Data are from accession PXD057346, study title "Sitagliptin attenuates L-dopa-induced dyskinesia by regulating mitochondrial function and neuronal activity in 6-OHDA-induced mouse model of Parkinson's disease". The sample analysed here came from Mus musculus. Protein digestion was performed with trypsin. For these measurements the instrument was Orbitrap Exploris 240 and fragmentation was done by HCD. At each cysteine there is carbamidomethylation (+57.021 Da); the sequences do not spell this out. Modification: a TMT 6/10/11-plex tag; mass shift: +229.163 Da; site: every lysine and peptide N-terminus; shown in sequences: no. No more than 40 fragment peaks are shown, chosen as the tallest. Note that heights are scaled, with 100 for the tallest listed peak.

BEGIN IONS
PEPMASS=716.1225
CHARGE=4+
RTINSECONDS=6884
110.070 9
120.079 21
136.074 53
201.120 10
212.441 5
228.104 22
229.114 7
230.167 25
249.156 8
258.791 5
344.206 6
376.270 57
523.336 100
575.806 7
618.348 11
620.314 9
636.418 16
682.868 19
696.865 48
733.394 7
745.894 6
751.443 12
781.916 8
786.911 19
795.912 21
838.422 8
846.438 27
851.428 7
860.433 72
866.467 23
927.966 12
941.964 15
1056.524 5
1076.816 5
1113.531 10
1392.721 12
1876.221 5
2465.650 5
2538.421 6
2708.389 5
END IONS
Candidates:
* NFELFRNIEPTEYIDDLFK (very high)
Modified residues: only the fixed ones
Error: -15.5 ppm
Explained intensity: 77%
Protein match: Rap guanine nucleotide exchange factor 2 (Rapgef2, Q8CHG7)
Organism: Mus musculus
Precursor neutral mass: 2860.461 Da
Order not shown by the fragments: F2-E3, F5-N7, I8-E9, P10-T11
Identified fragments:
- Imm-F, 120.079
- Imm-Y, 136.074
- internal ID-CO, 201.120
- internal ID, 229.114
- intact tag, 230.167
- b1, 344.206
- y1, 376.270
- y2, 523.336
- b7^2, 575.806
- b3, 620.314
- y3, 636.418
- b9^2, 696.865
- b4, 733.394
- y4, 751.443
- b11-H2O^2, 786.911
- b11^2, 795.912
- b12-H2O^2, 851.428
- b12^2, 860.433
- y5, 866.467
- b13^2, 941.964
- y15-NH3^2, 1056.524
- b16^2, 1113.531
- b9, 1392.721